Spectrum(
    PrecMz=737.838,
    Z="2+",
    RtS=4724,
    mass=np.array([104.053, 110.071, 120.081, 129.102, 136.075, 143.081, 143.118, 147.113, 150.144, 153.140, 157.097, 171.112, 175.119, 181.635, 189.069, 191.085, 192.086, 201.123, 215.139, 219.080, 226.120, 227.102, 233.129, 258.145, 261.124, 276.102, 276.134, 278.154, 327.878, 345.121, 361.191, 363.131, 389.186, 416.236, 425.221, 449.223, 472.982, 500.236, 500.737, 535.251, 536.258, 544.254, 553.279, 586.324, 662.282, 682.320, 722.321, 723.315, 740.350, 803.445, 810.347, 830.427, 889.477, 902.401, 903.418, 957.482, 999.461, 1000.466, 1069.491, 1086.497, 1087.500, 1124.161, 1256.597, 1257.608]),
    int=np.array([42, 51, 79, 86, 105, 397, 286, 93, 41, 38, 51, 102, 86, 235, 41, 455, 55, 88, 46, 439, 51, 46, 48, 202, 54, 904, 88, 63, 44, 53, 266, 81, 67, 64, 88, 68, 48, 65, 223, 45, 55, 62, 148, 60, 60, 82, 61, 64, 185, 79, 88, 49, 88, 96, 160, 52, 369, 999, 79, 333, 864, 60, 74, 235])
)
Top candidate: SMGISPYGEQFMK (0.99)
PTMs: none | Molecular formula: C65H99N15O20S2 | Theoretical neutral mass: 1473.6632 Da | Cleavages seen: 10 of 12 | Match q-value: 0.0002
Peaks accounted for: 147.113: y1, 278.154: y2, 425.221: y3, 553.279: y4, 682.320: y5, 902.401: y7, 999.461: y8, 500.236: y8(2+), 1086.497: y9, 1256.597: y11, 219.080: b2, 276.102: b3, 389.186: b4, 129.102: y1-H2O, 261.124: y2-NH3, 536.258: y4-NH3, 722.321: y6-NH3, 191.085: a2, 361.191: a4, 258.145: GIS internal, 104.053: Imm-M, 120.081: Imm-F, 136.075: Imm-Y

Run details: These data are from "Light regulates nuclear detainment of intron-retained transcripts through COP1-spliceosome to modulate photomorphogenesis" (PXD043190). Sample from Arabidopsis thaliana. The sample: genotype: DCS3 overexpression (HA tag); treatment: immunoprecipitation bait DCS3 (HA tag). Cleavage enzyme: trypsin. Fragmentation by HCD; spectra measured on Orbitrap Fusion.